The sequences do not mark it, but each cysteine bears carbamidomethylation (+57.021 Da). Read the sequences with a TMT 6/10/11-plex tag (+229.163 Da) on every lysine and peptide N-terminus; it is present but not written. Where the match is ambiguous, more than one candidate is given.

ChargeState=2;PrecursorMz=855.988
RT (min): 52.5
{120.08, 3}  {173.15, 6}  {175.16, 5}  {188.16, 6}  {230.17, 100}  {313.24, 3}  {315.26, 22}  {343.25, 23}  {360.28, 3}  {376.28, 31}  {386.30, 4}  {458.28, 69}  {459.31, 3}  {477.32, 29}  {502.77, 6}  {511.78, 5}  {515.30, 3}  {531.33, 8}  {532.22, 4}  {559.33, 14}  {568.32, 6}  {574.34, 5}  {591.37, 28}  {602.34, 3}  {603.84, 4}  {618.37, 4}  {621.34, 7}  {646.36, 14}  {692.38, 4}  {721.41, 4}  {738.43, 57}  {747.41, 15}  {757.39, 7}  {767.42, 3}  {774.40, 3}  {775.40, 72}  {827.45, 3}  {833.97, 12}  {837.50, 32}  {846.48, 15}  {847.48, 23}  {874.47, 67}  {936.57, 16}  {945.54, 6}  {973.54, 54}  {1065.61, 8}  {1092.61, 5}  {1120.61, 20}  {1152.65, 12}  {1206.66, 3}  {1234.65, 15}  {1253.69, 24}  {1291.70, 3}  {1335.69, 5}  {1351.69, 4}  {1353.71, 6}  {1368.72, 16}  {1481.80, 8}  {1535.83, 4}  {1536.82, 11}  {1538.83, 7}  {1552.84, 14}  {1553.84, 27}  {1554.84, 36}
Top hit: LDTSEVVFNTK
Probability: 0.99
Elemental formula: C71[13C]8H129N15[15N]2O24
Calculated monoisotopic mass: 1709.9605 Da
Bonds covered: 10 of 10
Source protein: Galectin-7 (Lgals7, O54974)
Position in protein: 55-65
Precursor neutral mass: 1709.961 Da
Residues the ladder does not order: none
What each peak is:
F immonium: 120.08
tag ion: 230.17
a1: 315.26
b1: 343.25
y1: 376.28
b2: 458.28
y2-H2O: 459.31
y2: 477.32
a3: 531.33
b3: 559.33
y8-NH3++: 568.32
y3-NH3: 574.34
y3: 591.37
a4: 618.37
b4: 646.36
y4-NH3: 721.41
y4: 738.43
a5: 747.41
b5-H2O: 757.39
b5: 775.40
y5: 837.50
a6: 846.48
p-NH3++: 847.48
b6: 874.47
y6: 936.57
a7: 945.54
b7: 973.54
y7: 1065.61
a8: 1092.61
b8: 1120.61
y8: 1152.65
a9: 1206.66
b9: 1234.65
y9: 1253.69
b10: 1335.69
y10-NH3: 1351.69
y10: 1368.72

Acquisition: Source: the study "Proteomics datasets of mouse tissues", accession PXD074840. The sample is from Mus musculus. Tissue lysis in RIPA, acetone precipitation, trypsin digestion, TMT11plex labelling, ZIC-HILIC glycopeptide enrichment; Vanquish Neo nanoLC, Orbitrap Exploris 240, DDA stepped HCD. Conditions of this sample: strain: C57BL/6N; sex: male and female mixed in TMT set. The peptides come from proteins digested with trypsin. Fragmentation was carried out by HCD, with Orbitrap Exploris 240 as the instrument.